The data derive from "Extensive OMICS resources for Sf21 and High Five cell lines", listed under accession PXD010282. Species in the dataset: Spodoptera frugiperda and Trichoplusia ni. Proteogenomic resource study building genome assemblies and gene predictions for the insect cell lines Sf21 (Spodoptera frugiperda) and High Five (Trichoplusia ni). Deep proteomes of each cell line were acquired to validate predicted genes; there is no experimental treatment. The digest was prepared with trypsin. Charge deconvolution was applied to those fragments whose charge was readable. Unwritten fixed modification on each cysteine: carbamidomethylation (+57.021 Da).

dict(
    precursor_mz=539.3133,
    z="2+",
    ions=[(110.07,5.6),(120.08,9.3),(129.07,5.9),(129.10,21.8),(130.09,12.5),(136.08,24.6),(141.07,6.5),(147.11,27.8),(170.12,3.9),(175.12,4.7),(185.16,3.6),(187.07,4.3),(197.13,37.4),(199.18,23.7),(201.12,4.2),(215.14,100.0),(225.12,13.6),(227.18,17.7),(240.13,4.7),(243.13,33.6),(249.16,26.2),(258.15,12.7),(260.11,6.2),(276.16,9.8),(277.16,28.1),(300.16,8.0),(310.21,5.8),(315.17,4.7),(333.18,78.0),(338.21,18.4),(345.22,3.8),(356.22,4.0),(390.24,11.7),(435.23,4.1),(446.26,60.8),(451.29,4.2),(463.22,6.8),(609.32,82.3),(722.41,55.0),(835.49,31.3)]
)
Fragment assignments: y1 at 147.11 | y2 at 276.16 | y3 at 333.18 | y4 at 446.26 | y5 at 609.32 | y6 at 722.41 | y7 at 835.49 | b2 at 243.13 | b3 at 356.22 | y1-H2O at 129.10 | y1-NH3 at 130.09 | y2-H2O at 258.15 | y3-H2O at 315.17 | b2-H2O at 225.12 | b3-H2O at 338.21 | b4-H2O at 451.29 | a2 at 215.14 | internal-GE at 187.07 | internal-LL-CO at 199.18 | internal-LL at 227.18 | internal-LY-CO at 249.16 | internal-LY at 277.16 | internal-LGE at 300.16 | internal-LLY at 390.24 | internal-YLGE at 463.22 | immonium Y at 136.08
What it could be:
1. ELLLYLGEK, 0.99
Mods: none
Molecular formula: C51H84N10O15
Theoretical neutral mass: 1076.6118 Da
Backbone bonds with an ion: 7 of 8
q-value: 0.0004
Measured neutral mass: 1076.612 Da
Stretches of unproven order: E1-L2